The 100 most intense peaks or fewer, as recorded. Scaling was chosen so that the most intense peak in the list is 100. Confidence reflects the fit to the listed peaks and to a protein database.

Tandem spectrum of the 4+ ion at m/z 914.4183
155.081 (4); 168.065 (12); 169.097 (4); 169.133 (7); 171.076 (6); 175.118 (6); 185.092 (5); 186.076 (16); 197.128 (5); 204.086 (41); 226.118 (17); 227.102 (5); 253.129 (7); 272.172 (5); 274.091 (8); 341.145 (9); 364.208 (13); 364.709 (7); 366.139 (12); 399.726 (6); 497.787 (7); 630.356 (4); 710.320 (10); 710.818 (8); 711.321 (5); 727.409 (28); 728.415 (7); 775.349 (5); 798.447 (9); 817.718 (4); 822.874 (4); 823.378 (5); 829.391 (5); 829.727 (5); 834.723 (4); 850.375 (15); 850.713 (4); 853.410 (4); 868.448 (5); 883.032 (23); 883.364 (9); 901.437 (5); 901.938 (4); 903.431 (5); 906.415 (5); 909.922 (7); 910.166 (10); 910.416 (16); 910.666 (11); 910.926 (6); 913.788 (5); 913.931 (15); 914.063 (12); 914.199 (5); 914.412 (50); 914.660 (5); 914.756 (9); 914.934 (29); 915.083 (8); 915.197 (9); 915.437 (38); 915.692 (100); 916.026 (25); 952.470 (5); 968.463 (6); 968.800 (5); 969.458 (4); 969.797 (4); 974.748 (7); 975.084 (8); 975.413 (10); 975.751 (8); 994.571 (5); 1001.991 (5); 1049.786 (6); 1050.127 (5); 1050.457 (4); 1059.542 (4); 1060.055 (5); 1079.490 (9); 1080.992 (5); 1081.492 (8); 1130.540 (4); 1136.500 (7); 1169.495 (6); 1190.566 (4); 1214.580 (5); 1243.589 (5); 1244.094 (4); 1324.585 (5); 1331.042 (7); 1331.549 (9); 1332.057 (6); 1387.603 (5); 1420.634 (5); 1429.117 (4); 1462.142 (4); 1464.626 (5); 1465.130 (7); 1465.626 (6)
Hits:
- ELEEEGPQEQPEEEVTPGHEEEEPVAPSTVAPR (0.90)
Modifications: none; Chemical formula: C154H236N40O63; Monoisotopic mass: 3653.6493 Da; Precursor mass error: -1.4 ppm; Explained intensity: 29%; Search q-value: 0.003; Order not fixed by the main ion series: E1-Q10, P11-E12, E13-T16, P17-E23, P24-V25, S28-A31
Fragment annotation: 175.12 y1, 272.17 y2, 364.21 y7^2, 364.71 y7^2 M+1, 399.73 y8^2, 497.79 y10^2, 630.36 y6, 727.41 y7, 728.42 y7 M+1, 798.45 y8, 829.39 y23^3, 829.73 y23^3 M+1, 901.44 y17^2, 901.94 y17^2 M+1, 909.92 prec-H2O^4, 910.17 prec-NH3^4, 910.42 prec-NH3^4 M+1, 910.67 prec-NH3^4 M+2, 914.41 prec^4, 914.66 prec^4 M+1, 994.57 y10, 1130.54 y21^2, 1169.50 b10, 1243.59 y23^2, 1244.09 y23^2 M+1, 1331.04 b23^2, 1331.55 b23^2 M+1, 1332.06 b23^2 M+2, 1429.12 b25^2, 1464.63 b26^2, 1465.13 b26^2 M+1, 1465.63 b26^2 M+2

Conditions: Digestion protease: trypsin. Fragmentation was done with HCD.